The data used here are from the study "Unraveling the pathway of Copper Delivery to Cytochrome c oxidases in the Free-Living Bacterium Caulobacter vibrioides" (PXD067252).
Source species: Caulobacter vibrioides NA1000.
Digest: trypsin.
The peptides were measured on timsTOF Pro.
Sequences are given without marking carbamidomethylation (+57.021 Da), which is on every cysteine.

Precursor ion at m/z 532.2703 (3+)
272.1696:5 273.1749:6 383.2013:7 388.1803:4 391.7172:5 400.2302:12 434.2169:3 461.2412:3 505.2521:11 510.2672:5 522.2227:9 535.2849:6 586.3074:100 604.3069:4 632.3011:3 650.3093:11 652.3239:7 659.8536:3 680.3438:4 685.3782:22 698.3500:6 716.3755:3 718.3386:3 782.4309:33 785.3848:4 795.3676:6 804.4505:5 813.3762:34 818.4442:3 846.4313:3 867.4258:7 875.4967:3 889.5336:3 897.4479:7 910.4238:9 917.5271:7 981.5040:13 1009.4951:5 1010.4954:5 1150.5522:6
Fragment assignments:
272.1696 y2
383.2013 y3-NH3
391.7172 y6²⁺
400.2302 y3
505.2521 b8²⁺
535.2849 b4
586.3074 y4
652.3239 y10²⁺
680.3438 b5-H2O
685.3782 y5
698.3500 b5
716.3755 y11²⁺
782.4309 y6
785.3848 a6
795.3676 b6-H2O
813.3762 b6
897.4479 y7
910.4238 b7
981.5040 a8
1009.4951 b8
1010.4954 b8 isotope
Leading candidate: YKDKYDPVWQPR
Estimated probability: 0.99
Elemental formula: C75H107N19O20
Mass error: -3.1 ppm
Cleavages seen: 9 of 11
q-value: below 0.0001
Species: Caulobacter vibrioides